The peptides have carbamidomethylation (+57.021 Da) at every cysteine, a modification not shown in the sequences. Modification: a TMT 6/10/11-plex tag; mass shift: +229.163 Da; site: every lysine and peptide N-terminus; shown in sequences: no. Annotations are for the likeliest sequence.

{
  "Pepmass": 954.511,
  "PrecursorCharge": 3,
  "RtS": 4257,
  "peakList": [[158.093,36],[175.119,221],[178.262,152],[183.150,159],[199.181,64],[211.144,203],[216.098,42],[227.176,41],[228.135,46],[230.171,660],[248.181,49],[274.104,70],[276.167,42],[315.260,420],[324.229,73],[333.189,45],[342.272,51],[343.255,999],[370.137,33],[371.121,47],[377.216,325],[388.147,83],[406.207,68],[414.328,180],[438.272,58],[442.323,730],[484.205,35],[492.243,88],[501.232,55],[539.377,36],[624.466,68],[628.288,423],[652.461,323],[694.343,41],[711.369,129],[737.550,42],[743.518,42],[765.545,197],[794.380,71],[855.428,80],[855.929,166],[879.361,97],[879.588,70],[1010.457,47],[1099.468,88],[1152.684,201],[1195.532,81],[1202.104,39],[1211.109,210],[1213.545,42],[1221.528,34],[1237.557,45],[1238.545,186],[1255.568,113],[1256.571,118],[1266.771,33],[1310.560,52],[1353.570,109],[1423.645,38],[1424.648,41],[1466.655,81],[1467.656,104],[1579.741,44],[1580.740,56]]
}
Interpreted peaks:
175.119,y1
276.167,y2
377.216,y3
492.243,y4
406.207,y6++
1255.568,y11
628.288,y11++
855.428,y15++
343.255,b1
442.323,b2
539.377,b3
652.461,b4
765.545,b5
879.588,b6
1152.684,b9
158.093,y1-NH3
794.380,y6-NH3
1010.457,y8-NH3
1237.557,y11-H2O
1238.545,y11-NH3
1353.570,y12-NH3
1466.655,y13-NH3
1579.741,y14-NH3
1202.104,y22-NH3++
315.260,a1
414.328,a2
624.466,a4
737.550,a5
183.150,PL-CO internal
199.181,LL-CO internal
211.144,PL internal
216.098,NT internal
227.176,LL internal
228.135,LN internal
274.104,TGD internal
324.229,PLL internal
388.147,NTGD internal
438.272,PLLN internal
230.171,whole tag
1256.571,y11 iso1
1467.656,y13-NH3 iso1
1580.740,y14-NH3 iso1
Peptide matches:
1. LVPLLNTGDIIIDGGNSEYRDTTR, 99%
Modifications: only the fixed ones | Elemental formula: C121[13C]4H206N33[15N]O42 | Theoretical neutral mass: 2860.5133 Da | Share of listed intensity explained: 82% | Order not shown by the fragments: T7-D9, I10-D13, G14-E18, Y19-R20

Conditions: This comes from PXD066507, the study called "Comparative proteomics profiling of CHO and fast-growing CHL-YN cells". Derived from Cricetulus griseus. Proteins were subjected to digestion with trypsin. Acquired on Orbitrap Fusion Lumos with HCD.